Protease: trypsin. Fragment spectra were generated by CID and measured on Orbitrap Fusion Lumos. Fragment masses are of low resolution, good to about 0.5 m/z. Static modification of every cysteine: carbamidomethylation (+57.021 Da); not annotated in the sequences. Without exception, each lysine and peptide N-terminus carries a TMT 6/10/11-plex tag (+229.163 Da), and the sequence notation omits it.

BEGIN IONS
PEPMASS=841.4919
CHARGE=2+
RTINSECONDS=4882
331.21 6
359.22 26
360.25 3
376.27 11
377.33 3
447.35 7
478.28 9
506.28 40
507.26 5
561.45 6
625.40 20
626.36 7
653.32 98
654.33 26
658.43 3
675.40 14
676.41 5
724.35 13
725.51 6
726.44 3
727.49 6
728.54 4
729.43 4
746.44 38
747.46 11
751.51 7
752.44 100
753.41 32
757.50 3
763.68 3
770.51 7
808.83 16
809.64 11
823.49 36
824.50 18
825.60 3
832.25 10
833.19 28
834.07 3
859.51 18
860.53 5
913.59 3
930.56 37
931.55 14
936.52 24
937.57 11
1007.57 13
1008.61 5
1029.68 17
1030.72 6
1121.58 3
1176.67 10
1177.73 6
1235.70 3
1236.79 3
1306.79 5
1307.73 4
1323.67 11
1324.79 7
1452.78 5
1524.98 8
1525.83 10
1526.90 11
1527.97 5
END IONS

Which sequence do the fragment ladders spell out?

The 2+ precursor ion, m/z 841.4919, has neutral mass 1680.969 Da.

Start at 19.018 (water plus a proton) and follow the y series from the C-terminus:
y1 376.27: +357.25 = K(+229.16)
y2 447.35: +71.08 = A
y3 561.45: +114.10 = N
y4 675.40: +113.95 = N
y5 746.44: +71.04 = A
y6 859.51: +113.07 = L/I
y7 930.56: +71.05 = A
y8 1029.68: +99.12 = V
y9 1176.67: +146.99 = F
y10 1323.67: +147.00 = F
The gap from the last y ion to the whole peptide (MH+) is 358.31, which corresponds to E with the terminal +229.16

b fragments, read from the N-terminus, starting with one proton (1.007):
b1 359.22: +358.21 = E with the terminal +229.16
b2 506.28: +147.06 = F
b3 653.32: +147.04 = F
b4 752.44: +99.12 = V
b5 823.49: +71.05 = A
b6 936.52: +113.03 = L/I
b7 1007.57: +71.05 = A
b8 1121.58: +114.01 = N
b9 1235.70: +114.12 = N
Final b -> MH+ less water: 428.27 = maybe A + K(+229.16); order not shown

With a calculated mass of 1680.960 Da, EFFVAIANNAK is the matched peptide. These steps cannot tell L from I.

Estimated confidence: high
Peak labels:
- a1, 331.21
- b1, 359.22
- b1 isotope, 360.25
- y1, 376.27
- y1 isotope, 377.33
- y2, 447.35
- a2, 478.28
- b2, 506.28
- b2 isotope, 507.26
- y3, 561.45
- a3, 625.40
- b3, 653.32
- b3 isotope, 654.33
- y4-NH3, 658.43
- y4, 675.40
- y4 isotope, 676.41
- a4, 724.35
- y5-NH3, 729.43
- y5, 746.44
- y5 isotope, 747.46
- b4, 752.44
- b4 isotope, 753.41
- b5, 823.49
- b5 isotope, 824.50
- prec-H2O++, 832.25
- y6, 859.51
- y6 isotope, 860.53
- y7-NH3, 913.59
- y7, 930.56
- y7 isotope, 931.55
- b6, 936.52
- b6 isotope, 937.57
- b7, 1007.57
- b7 isotope, 1008.61
- y8, 1029.68
- y8 isotope, 1030.72
- b8, 1121.58
- y9, 1176.67
- y9 isotope, 1177.73
- b9, 1235.70
- b9 isotope, 1236.79
- y10, 1323.67
- y10 isotope, 1324.79